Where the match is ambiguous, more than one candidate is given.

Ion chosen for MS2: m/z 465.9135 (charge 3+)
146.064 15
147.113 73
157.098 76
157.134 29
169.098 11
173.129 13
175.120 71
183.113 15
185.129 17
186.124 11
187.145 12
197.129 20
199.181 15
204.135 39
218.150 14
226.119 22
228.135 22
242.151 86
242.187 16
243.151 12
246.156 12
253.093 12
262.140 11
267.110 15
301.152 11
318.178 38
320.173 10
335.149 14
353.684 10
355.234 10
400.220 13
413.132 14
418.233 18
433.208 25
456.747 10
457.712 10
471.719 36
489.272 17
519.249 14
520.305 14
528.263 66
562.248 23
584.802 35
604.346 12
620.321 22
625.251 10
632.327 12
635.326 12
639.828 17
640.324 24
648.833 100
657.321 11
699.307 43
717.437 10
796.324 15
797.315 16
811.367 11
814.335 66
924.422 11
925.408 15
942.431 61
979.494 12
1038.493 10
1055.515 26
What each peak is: 147.113 y1 | 204.135 y2 | 318.178 y3 | 433.208 y4 | 562.248 y5 | 699.307 y6 | 814.335 y7 | 942.431 y8 | 471.719 y8++ | 1055.515 y9 | 528.263 y9++ | 584.802 y10++ | 620.321 y11++ | 648.833 y12++ | 157.098 b2 | 228.135 b3 | 186.124 y2-H2O | 301.152 y3-NH3 | 796.324 y7-H2O | 797.315 y7-NH3 | 924.422 y8-H2O | 925.408 y8-NH3 | 1038.493 y9-NH3 | 639.828 y12-H2O++ | 640.324 y12-NH3++ | 157.134 int(AL-CO) | 185.129 int(AL) | 242.151 int(GAL) | 242.187 int(LK) | 253.093 int(DH) | 267.110 int(HE) | 355.234 int(GALL)
Putative IDs:
#1 VGALLKDHEDNGK (secure)
Modifications: none
Elemental formula: C59H98N18O21
Precursor error: +2.3 ppm
Intensity explained: 69%
Bond coverage: 12 of 12
From protein: DJ-1/PfpI domain-containing protein (100422789, A0A8R2GA95)
Position in protein: 118-130
Measured neutral mass: 1394.719 Da
Order not shown by the fragments: none

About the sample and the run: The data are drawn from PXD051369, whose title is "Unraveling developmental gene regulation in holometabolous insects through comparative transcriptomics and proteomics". Source organism: Bombyx mori. Experimental condition: material: whole animal; time: pupa, day 3 post-pupation; stage: pupa. Digestion enzyme: trypsin. Instrument used: Orbitrap Exploris 480. Fragmentation used: HCD.